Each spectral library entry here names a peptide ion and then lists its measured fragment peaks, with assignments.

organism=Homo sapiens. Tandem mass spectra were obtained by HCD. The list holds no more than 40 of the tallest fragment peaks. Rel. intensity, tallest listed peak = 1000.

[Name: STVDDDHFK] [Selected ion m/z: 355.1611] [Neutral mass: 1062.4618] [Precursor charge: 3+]
110.072;192 "imm H"
116.071;455
129.102;107 "y1-H2O+"
130.086;57 "y1-NH3+"
136.076;52
143.082;299
147.113;66 "y1+"
155.118;67
161.092;276 "a2+"
169.097;76
173.128;402 "int. TV-CO"
183.113;196 "int. TV-H2O"
187.108;90 "int. VD-CO"
189.087;170 "b2+"
201.123;54 "int. TV"
215.103;80 "int. VD"
253.093;65 "int. DH"
268.978;53
273.637;87 "y4++"
274.187;63
285.009;428
285.134;82 "int. HF"
294.181;169 "y2+"
301.130;75
331.151;92 "y5++"
368.120;98 "int. DDH"
373.080;56
388.664;265 "y6++"
431.240;214 "y3+"
438.198;132 "y7++"
455.152;114
483.147;254 "int. DDDH"
515.189;52 "int. DDHF"
546.267;179 "y4+"
602.220;94
630.215;162
648.224;57
661.293;304 "y5+"
758.310;151 "y6-H2O+"
776.320;1000 "y6+"
Confidence: 0.99

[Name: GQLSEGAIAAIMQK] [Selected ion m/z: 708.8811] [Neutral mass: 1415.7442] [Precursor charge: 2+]
116.913;54
163.180;56
169.061;305 "b2-NH3+"
174.648;64
186.088;1000 "b2+"
213.330;71
254.148;71
258.145;97 "y2-NH3+"
299.171;305 "b3+"
313.025;113
370.613;85
406.215;189 "y3+"
448.079;73
464.622;84
505.259;81
519.294;170 "y4+"
590.333;201 "y5+"
591.325;86
605.815;93
639.668;103
661.369;344 "y6+"
799.820;103
902.507;680 "y9+"
903.522;156
982.157;116
1031.550;311 "y10+"
1118.590;731 "y11+"
1119.614;103
1231.677;408 "y12+"
Confidence: 0.99

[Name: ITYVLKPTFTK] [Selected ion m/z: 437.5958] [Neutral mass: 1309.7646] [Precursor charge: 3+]
120.081;68 "imm F"
129.102;536 "y1-H2O+"
130.086;88 "y1-NH3+"
136.076;430 "imm Y"
142.123;231
147.113;147 "y1+"
152.107;63
181.097;44
185.165;88
187.144;362 "a2+"
203.121;44
215.139;170 "b2+"
235.144;477 "int. YV-CO"
237.123;684 "int. TY-CO"
242.186;133 "int. LK"
248.161;126 "y2+"
263.139;210 "int. YV"
265.118;446 "int. TY"
297.168;43 "y5++"
328.166;58 "int. PTF-H2O"
346.178;75 "int. PTF"
360.192;49 "b3-H2O+"
361.216;43 "y6++"
364.186;187 "int. TYV"
395.229;103 "y3+"
417.758;61 "y7++"
447.222;80 "int. PTFT"
467.292;198 "y8++"
477.272;50 "b4+"
496.278;79 "y4+"
548.824;281 "y9++"
575.318;156 "y5-H2O+"
593.329;1000 "y5+"
599.348;230 "y10++"
646.368;65
703.411;58 "y6-H2O+"
721.423;345 "y6+"
816.501;60 "y7-H2O+"
834.508;577 "y7+"
933.576;284 "y8+"
Confidence: 0.99